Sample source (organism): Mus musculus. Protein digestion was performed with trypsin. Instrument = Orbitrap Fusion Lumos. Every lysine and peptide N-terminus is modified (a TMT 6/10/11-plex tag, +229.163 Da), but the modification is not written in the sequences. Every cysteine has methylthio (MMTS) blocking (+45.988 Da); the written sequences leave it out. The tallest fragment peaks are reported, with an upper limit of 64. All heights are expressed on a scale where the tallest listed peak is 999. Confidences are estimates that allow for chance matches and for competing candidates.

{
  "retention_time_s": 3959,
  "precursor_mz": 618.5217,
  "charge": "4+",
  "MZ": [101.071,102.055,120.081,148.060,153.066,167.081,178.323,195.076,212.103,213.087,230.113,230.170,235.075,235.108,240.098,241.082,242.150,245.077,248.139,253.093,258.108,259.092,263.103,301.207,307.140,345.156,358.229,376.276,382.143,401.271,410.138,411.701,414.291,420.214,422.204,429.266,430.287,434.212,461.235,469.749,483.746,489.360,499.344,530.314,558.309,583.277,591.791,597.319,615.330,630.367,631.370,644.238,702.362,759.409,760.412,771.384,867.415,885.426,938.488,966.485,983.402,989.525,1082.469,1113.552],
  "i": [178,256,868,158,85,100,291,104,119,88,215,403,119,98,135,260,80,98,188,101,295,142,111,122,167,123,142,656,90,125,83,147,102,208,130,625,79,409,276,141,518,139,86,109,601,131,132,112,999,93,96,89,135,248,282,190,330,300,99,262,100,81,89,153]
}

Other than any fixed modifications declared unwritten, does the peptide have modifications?
Yes, the peptide is modified: phosphorylation on S7 and oxidation on M12.

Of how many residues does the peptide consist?
20 residues.

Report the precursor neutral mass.
2470.058 Da, found by subtracting 1.00728 from the m/z and multiplying the difference by 4.

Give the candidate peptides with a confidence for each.
AGAEGSS(ph)NVFSM(ox)FDQTQIQE
P(correct): 0.95
Also possible: AGAEGS(ph)SNVFSM(ox)FDQTQIQE (0.05)
Same sequence; the site is what is uncertain.

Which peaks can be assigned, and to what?
101.071: immonium Q, 102.055: immonium E, 120.081: immonium F, 148.060: y1, 230.170: cleaved tag, 258.108: y2-H2O, 259.092: y2-NH3, 301.207: b1, 358.229: b2, 382.143: int FSM(ox), 401.271: a3, 410.138: int M(ox)FD, 429.266: b3, 530.314: a4, 558.309: b4, 597.319: b5-H2O, 615.330: b5, 702.362: b6, 771.384: b7-H3PO4, 885.426: b8-H3PO4, 983.402: b8, 1082.469: b9